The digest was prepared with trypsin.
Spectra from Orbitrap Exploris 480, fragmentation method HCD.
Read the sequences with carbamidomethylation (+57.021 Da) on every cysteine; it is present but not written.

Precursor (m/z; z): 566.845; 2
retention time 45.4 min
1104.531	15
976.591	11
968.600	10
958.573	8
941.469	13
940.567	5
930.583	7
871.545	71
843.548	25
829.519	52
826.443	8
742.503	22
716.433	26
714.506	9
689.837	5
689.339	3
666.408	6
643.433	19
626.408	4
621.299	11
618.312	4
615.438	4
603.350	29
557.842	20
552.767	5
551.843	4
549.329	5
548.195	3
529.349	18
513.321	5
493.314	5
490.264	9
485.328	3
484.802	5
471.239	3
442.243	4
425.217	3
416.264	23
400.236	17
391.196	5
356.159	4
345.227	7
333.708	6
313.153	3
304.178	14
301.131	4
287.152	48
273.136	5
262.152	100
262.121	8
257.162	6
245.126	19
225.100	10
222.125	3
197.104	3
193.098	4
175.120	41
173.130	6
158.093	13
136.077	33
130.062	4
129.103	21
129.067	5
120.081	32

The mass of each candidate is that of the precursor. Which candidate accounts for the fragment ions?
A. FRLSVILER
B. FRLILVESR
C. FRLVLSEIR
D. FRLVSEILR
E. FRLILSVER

Option B, FRLILVESR.

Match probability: 99%
Fragment annotation:
- 120.081: imm. F
- 158.093: y1-NH3
- 175.120: y1
- 245.126: y2-NH3
- 257.162: b4-NH3 2+
- 262.152: y2
- 287.152: b2-NH3
- 304.178: b2
- 391.196: y3
- 400.236: b3-NH3
- 484.802: y8-NH3 2+
- 490.264: y4
- 493.314: y8 2+
- 513.321: b4-NH3
- 557.842: precursor-H2O 2+
- 603.350: y5
- 615.438: a5
- 626.408: b5-NH3
- 643.433: b5
- 714.506: a6
- 716.433: y6
- 742.503: b6
- 829.519: y7
- 843.548: a7
- 871.545: b7
- 930.583: a8
- 940.567: b8-H2O
- 958.573: b8
- 968.600: y8-NH3